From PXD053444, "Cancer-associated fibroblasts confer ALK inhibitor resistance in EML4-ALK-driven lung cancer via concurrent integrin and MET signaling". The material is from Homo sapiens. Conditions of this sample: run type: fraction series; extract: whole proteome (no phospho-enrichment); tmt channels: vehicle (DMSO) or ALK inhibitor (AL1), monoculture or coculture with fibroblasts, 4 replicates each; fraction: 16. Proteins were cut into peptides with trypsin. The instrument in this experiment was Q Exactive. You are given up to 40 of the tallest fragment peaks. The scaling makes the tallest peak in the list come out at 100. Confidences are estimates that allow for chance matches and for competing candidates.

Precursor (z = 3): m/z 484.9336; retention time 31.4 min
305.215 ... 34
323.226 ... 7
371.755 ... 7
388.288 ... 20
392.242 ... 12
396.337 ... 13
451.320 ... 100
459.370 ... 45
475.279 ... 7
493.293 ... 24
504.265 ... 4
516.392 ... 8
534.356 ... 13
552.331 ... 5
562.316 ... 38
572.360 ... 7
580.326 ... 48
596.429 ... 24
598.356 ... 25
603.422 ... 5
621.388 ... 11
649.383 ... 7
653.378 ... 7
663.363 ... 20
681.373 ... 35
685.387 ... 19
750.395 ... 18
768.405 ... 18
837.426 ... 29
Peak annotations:
| m/z | ion |
|---|---|
| 451.320 | y1 +K(tmtpro) |
| 598.356 | y2 +M(ox) |
| 685.387 | y3 +S |
| 392.242 | b1 +(tmtpro)-S |
| 493.293 | b2 +T |
| 580.326 | b3 +S |
| 681.373 | b4 +T |
| 768.405 | b5 +S |
| 534.356 | y2-CH4SO |
| 621.388 | y3-CH4SO |
| 475.279 | b2-H2O |
| 562.316 | b3-H2O |
| 663.363 | b4-H2O |
| 750.395 | b5-H2O |
| 837.426 | b6-H2O |
| 552.331 | a3 |
| 653.378 | a4 |
| 305.215 | intact tag |
Putative IDs:
#1 (tmtpro)-STSTSSM(ox)K(tmtpro) (confident, 99%)
Modifications: a TMTpro tag on the N-terminus, oxidation on M7 and a TMTpro tag on K8 | Molecular formula: C47[13C]14H107N11[15N]4O22S | Explained intensity: 76% | Backbone bonds with an ion: 7 of 7 | From protein: Microtubule-associated protein 4 (MAP4, P27816) | Residues: 863-870 | Taxon: Homo sapiens | Precursor neutral mass: 1451.779 Da | Order not shown by the fragments: none